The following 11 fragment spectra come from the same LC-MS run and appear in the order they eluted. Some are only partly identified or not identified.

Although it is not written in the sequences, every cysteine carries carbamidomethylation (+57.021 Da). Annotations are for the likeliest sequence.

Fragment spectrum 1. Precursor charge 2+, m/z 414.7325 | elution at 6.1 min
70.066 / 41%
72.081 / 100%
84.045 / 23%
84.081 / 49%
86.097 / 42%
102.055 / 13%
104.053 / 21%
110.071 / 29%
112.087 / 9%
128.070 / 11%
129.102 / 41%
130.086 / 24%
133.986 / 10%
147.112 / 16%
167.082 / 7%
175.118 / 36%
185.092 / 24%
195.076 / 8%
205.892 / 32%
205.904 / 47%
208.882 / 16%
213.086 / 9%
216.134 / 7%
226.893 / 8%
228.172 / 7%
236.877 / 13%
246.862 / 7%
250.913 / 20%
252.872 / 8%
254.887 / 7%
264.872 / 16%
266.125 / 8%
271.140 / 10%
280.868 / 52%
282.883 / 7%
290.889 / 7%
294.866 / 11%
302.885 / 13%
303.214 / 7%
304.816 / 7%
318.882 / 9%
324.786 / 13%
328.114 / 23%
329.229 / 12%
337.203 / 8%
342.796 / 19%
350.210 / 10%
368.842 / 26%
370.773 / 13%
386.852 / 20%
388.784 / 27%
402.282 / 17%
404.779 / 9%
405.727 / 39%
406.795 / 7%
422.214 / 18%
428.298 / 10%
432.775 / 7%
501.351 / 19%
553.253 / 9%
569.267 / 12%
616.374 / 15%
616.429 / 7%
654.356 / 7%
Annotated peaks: 175.118 (y1), 303.214 (y2), 402.282 (y3), 501.351 (y4), 616.374 (y5), 337.203 (y6 2+), 213.086 (b2), 328.114 (b3), 195.076 (b2-H2O), 128.070 (a1), 185.092 (a2), 405.727 (prec-H2O 2+), 72.081 (V immonium), 84.045 (E-H2O immonium), 84.081 (K-NH3 immonium), 102.055 (E immonium), 112.087 (R-NH3 immonium)
Leading candidate: [Delta:H(2)C(2)]-EGDVVKR
Estimated confidence: 65%
Competing matches: nothing close
Measured neutral mass: 827.450 Da

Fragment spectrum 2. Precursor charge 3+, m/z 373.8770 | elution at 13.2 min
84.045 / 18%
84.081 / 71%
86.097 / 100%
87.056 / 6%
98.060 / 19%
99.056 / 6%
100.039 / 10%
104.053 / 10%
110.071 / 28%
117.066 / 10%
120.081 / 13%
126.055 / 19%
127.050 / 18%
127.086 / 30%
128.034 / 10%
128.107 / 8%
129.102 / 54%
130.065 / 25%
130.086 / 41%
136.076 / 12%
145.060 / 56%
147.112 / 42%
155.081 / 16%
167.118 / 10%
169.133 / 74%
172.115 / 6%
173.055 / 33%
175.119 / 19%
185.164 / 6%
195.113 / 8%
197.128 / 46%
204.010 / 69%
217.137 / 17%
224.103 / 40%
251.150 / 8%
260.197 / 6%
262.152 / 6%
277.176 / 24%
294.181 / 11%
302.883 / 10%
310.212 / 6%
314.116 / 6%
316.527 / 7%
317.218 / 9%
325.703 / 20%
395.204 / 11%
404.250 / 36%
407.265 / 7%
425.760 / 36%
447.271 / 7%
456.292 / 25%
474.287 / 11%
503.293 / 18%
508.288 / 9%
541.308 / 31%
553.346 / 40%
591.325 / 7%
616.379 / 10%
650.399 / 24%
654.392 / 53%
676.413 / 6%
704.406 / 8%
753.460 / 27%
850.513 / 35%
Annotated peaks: 147.112 (y1), 260.197 (y2), 317.218 (y3), 404.250 (y4), 541.308 (y5), 654.392 (y6), 753.460 (y7), 850.513 (y8), 425.760 (y8 2+), 474.287 (y9 2+), 316.527 (y9 3+), 173.055 (b2), 129.102 (y1-H2O), 130.086 (y1-NH3), 262.152 (y5-H2O 2+), 145.060 (a2), 294.181 (int. PPV), 310.212 (int. PVI), 395.204 (int. IHSG), 407.265 (int. PPVI), 447.271 (int. PVIH), 591.325 (int. PVIHSG), 84.081 (K-NH3 immonium), 86.097 (L/I immonium), 110.071 (H immonium)
Leading candidate: N[Deamidated]GPPVIHSGIK
Estimated confidence: 80%
Competing matches: nothing close
Measured neutral mass: 1118.609 Da

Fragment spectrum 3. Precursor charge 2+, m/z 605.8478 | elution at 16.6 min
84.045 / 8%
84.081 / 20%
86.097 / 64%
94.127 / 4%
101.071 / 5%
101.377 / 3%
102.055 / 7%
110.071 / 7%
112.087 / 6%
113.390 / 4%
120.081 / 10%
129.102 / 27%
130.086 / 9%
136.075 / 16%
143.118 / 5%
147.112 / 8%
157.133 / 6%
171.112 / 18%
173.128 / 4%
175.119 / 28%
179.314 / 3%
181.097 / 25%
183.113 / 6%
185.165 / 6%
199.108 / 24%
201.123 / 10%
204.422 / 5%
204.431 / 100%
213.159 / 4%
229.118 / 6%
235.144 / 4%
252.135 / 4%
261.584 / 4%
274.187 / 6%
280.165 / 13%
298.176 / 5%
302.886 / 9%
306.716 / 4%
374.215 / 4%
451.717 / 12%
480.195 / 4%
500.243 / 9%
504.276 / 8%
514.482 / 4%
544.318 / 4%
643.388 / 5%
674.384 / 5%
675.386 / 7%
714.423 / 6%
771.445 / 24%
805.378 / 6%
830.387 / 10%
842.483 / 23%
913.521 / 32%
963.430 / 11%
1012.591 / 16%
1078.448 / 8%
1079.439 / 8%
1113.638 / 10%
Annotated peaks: 175.119 (y1), 374.215 (y3), 544.318 (y5), 643.388 (y6), 714.423 (y7), 771.445 (y8), 842.483 (y9), 913.521 (y10), 1012.591 (y11), 1113.638 (y12), 199.108 (b2), 298.176 (b3), 181.097 (b2-H2O), 280.165 (b3-H2O), 171.112 (a2), 173.128 (int. TV-CO), 183.113 (int. TV-H2O), 201.123 (int. TV), 84.045 (Q-NH3 immonium), 86.097 (L/I immonium), 101.071 (Q immonium), 112.087 (R-NH3 immonium)
Leading candidate: PTVAAGAVGLAQR
Estimated confidence: 99%
Competing matches: nothing close
Mods: none
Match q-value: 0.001
Measured neutral mass: 1209.681 Da

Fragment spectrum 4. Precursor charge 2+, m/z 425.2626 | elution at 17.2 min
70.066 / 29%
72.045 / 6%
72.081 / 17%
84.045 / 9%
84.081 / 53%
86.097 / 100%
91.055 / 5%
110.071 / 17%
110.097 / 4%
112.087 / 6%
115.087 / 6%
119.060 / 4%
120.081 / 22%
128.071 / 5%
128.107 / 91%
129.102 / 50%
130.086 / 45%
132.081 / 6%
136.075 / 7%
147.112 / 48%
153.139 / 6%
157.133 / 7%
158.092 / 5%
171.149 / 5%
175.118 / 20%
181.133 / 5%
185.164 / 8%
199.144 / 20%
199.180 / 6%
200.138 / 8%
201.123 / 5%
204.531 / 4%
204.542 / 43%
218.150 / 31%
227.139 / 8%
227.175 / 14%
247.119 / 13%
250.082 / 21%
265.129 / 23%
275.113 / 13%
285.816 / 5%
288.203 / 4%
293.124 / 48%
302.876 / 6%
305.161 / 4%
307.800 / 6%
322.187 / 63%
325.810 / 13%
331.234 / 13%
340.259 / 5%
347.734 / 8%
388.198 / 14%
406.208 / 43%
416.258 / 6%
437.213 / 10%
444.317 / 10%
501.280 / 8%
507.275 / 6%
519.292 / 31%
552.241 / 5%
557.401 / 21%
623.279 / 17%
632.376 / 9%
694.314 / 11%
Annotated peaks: 147.112 (y1), 218.150 (y2), 331.234 (y3), 444.317 (y4), 557.401 (y5), 347.734 (y6 2+), 293.124 (b2), 406.208 (b3), 519.292 (b4), 632.376 (b5), 129.102 (y1-H2O), 130.086 (y1-NH3), 200.138 (y2-H2O), 201.123 (y2-NH3), 275.113 (b2-H2O), 388.198 (b3-H2O), 501.280 (b4-H2O), 128.071 (a1), 265.129 (a2), 416.258 (prec-H2O 2+), 199.180 (int. LL-CO), 227.175 (int. LL), 340.259 (int. LLL), 84.045 (E-H2O immonium), 84.081 (K-NH3 immonium), 86.097 (L/I immonium), 110.071 (H immonium)
Leading candidate: [Delta:H(2)C(2)]-EHLLLAK
Estimated confidence: 80%
Competing matches: nothing close
Measured neutral mass: 848.511 Da

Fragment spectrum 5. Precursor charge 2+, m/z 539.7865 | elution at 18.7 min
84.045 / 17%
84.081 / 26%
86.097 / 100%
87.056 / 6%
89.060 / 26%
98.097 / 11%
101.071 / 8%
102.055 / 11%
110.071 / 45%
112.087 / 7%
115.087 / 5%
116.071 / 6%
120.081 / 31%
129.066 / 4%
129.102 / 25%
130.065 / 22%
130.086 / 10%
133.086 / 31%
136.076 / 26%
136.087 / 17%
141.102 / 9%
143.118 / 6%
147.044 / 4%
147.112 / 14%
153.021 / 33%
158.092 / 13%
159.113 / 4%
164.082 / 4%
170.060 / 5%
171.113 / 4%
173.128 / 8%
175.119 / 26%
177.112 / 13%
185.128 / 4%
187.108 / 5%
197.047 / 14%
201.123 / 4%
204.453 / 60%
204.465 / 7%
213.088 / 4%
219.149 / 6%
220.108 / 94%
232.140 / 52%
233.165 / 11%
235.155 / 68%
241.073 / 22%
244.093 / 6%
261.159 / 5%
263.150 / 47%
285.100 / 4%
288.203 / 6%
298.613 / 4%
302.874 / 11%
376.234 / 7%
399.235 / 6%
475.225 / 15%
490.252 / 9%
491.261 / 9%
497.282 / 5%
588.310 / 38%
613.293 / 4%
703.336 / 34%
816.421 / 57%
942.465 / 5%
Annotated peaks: 175.119 (y1), 232.140 (y2), 475.225 (y5), 588.310 (y6), 703.336 (y7), 816.421 (y8), 263.150 (b2), 376.234 (b3), 491.261 (b4), 158.092 (y1-NH3), 98.097 (a1), 235.155 (a2), 101.071 (int. GA-CO), 129.066 (int. GA), 143.118 (int. IG-CO), 171.113 (int. IG), 244.093 (int. GAD), 86.097 (L/I immonium), 110.071 (H immonium), 112.087 (R-NH3 immonium)
Leading candidate: [Delta:H(2)C(2)]-VHIDIGADGR
Estimated confidence: 80%
Competing matches: nothing close
Measured neutral mass: 1077.558 Da

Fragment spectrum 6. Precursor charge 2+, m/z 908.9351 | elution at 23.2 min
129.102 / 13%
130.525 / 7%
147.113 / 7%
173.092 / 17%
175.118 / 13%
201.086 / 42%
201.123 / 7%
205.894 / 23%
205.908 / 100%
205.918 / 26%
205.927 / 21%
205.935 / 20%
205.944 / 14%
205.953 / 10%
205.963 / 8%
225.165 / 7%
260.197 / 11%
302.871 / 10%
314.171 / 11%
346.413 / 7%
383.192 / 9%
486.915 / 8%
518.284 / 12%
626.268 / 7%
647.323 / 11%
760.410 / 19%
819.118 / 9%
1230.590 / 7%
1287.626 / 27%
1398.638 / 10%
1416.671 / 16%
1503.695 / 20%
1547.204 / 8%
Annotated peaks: 147.113 (y1), 260.197 (y2), 518.284 (y4), 647.323 (y5), 760.410 (y6), 1230.590 (y10), 1287.626 (y11), 1416.671 (y12), 1503.695 (y13), 201.086 (b2), 314.171 (b3), 129.102 (y1-H2O), 1398.638 (y12-H2O), 383.192 (b4-H2O), 173.092 (a2), 201.123 (int. LS)
Leading candidate: AELSEGKCAE[Dehydrated]LEEELK
Estimated confidence: 80%
Competing matches: nothing close
Measured neutral mass: 1815.856 Da

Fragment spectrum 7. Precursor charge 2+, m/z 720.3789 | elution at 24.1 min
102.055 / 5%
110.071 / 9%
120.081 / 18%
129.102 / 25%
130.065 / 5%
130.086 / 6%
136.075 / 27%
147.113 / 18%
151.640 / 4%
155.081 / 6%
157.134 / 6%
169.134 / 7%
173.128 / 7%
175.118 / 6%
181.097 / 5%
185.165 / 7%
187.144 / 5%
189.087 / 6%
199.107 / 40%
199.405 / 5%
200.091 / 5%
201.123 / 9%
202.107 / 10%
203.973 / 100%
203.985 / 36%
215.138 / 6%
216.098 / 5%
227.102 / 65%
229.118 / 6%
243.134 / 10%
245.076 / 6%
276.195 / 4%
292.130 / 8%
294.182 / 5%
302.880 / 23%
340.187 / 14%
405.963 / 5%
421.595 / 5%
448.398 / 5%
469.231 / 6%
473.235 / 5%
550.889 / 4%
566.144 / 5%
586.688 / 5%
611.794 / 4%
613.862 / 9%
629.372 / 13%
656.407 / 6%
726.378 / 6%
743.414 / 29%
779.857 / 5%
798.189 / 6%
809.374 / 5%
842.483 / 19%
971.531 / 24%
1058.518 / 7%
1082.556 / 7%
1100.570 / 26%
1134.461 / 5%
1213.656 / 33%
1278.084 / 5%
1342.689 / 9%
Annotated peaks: 175.118 (y1), 629.372 (y5), 743.414 (y6), 842.483 (y7), 971.531 (y8), 1100.570 (y9), 1213.656 (y10), 1342.689 (y11), 227.102 (b2), 340.187 (b3), 469.231 (b4), 726.378 (y6-NH3), 1082.556 (y9-H2O), 199.107 (a2), 102.055 (E immonium)
Leading candidate: PELEEVNLNNIR
Estimated confidence: 99%
Competing matches: nothing close
Mods: none
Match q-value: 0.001
Measured neutral mass: 1438.743 Da

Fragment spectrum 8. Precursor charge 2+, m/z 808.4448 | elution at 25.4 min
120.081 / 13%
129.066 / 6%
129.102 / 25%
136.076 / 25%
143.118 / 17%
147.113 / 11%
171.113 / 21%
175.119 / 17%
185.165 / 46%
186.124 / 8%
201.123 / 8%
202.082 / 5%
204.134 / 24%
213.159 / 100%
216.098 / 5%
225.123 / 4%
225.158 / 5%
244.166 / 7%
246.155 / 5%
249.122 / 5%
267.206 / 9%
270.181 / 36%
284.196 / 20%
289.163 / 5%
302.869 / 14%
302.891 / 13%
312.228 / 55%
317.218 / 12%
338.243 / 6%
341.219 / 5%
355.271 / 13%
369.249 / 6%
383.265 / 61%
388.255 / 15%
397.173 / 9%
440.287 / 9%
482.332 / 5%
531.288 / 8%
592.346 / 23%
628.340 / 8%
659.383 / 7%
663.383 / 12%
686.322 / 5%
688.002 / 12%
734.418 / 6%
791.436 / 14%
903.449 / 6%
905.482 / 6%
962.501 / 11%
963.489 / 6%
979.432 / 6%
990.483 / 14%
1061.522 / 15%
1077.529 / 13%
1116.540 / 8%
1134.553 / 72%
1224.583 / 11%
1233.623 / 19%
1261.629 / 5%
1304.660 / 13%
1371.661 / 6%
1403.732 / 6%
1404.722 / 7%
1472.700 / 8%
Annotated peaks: 147.113 (y1), 204.134 (y2), 317.218 (y3), 388.255 (y4), 592.346 (y6), 663.383 (y7), 734.418 (y8), 791.436 (y9), 905.482 (y10), 962.501 (y11), 1077.529 (y12), 1134.553 (y13), 1233.623 (y14), 1304.660 (y15), 1403.732 (y16), 213.159 (b2), 312.228 (b3), 383.265 (b4), 482.332 (b5), 129.102 (y1-H2O), 186.124 (y2-H2O), 185.165 (a2), 355.271 (a4), 129.066 (int. GA), 143.118 (int. VA-CO), 171.113 (int. VA), 270.181 (int. VAV), 284.196 (int. LVA), 120.081 (F immonium)
Leading candidate: VLVAVGN[Deamidated]GNGAAGFAIGK
Estimated confidence: 90%
Competing matches: VLVAVGNGN[Deamidated]GAAGFAIGK [5%]
Localization is not certain.
Mods: deamidation on N7
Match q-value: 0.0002
Measured neutral mass: 1614.875 Da

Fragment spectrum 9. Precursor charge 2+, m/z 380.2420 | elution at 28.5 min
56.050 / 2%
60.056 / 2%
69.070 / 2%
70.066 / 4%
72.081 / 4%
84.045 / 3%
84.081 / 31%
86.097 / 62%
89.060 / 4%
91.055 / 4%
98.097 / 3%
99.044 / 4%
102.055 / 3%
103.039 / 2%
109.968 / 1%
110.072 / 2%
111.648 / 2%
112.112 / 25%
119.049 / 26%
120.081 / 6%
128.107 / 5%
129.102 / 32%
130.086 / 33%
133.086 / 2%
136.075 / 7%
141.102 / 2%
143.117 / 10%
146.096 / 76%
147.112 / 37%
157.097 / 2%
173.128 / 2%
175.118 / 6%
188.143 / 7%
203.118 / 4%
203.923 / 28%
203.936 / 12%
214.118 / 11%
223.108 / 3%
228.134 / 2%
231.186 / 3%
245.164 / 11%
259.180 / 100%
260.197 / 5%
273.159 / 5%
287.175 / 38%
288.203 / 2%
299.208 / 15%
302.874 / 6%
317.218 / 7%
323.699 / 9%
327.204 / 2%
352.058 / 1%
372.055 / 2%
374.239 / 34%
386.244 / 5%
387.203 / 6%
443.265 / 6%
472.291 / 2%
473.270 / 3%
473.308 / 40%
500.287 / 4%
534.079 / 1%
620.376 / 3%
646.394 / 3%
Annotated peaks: 147.112 (y1), 260.197 (y2), 317.218 (y3), 374.239 (y4), 473.308 (y5), 620.376 (y6), 287.175 (b2), 386.244 (b3), 443.265 (b4), 500.287 (b5), 129.102 (y1-H2O), 130.086 (y1-NH3), 299.208 (y3-H2O), 112.112 (a1), 259.180 (a2), 472.291 (a5), 157.097 (int. VG), 214.118 (int. VGG), 228.134 (int. GGI), 327.204 (int. VGGI), 72.081 (V immonium), 84.081 (K-NH3 immonium), 86.097 (L/I immonium), 120.081 (F immonium)
Leading candidate: [Delta:H(2)C(2)]-IFVGGIK
Estimated confidence: 40%
Competing matches: [Delta:H(2)C(2)]-LFVGGIK [40%]; [Delta:H(2)C(2)]-LFVGGLK [5%]
These differ only by I and L, which have the same mass.
Measured neutral mass: 758.469 Da

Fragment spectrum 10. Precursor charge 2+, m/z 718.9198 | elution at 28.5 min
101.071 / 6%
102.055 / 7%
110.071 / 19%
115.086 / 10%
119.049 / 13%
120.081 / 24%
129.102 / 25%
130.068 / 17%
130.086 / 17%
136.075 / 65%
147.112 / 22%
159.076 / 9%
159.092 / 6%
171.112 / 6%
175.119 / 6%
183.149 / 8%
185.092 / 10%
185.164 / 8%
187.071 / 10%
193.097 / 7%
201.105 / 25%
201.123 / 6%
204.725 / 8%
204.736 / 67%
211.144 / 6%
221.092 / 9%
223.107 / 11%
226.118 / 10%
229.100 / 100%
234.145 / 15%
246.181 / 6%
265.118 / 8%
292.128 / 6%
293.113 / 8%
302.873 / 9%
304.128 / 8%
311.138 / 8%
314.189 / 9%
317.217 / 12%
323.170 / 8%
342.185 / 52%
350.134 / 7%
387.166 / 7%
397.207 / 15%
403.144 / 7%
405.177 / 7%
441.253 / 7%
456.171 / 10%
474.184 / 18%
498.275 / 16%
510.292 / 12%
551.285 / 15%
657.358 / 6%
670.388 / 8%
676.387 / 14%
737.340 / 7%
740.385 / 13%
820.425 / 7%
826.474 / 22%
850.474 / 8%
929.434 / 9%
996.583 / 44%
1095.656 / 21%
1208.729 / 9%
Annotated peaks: 147.112 (y1), 670.388 (y6), 826.474 (y8), 996.583 (y10), 1095.656 (y11), 1208.729 (y12), 229.100 (b2), 342.185 (b3), 441.253 (b4), 498.275 (b5), 129.102 (y1-H2O), 130.086 (y1-NH3), 130.068 (a1), 201.105 (a2), 314.189 (a3), 110.071 (H immonium)
Leading candidate: [Delta:H(2)C(2)]-MALVGLGVSHSVLK
Estimated confidence: 85%
Competing matches: nothing close
Mods: an acetaldehyde adduct on the N-terminus
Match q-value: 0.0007
Measured neutral mass: 1435.825 Da

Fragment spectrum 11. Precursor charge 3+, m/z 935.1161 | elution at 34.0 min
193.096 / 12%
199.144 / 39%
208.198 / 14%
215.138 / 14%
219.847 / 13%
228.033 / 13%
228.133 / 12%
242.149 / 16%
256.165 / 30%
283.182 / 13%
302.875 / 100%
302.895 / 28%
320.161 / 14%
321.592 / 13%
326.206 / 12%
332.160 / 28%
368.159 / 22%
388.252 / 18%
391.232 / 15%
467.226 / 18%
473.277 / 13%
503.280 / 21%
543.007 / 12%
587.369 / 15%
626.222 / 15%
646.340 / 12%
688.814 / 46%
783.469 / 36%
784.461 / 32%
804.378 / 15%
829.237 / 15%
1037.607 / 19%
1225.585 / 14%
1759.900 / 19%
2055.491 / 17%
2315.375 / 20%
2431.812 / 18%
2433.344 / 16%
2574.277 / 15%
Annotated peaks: 332.160 (y6 2+), 1225.585 (y11), 688.814 (b13 2+)
Leading candidate: SSKACGANLPENFSISQIFSQAM[Oxidation]AAR as its M+2 isotope
Estimated confidence: 30%
Competing matches: nothing close
Measured neutral mass: 2802.326 Da (M+2 peak)

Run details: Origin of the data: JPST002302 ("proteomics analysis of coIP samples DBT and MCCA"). Organism(s): Mus musculus. Sample conditions: genotype: wild type; treatment: IgG control pull-down. Proteolysis was carried out with trypsin. Peptides were fragmented with HCD and the spectra were recorded on Q Exactive.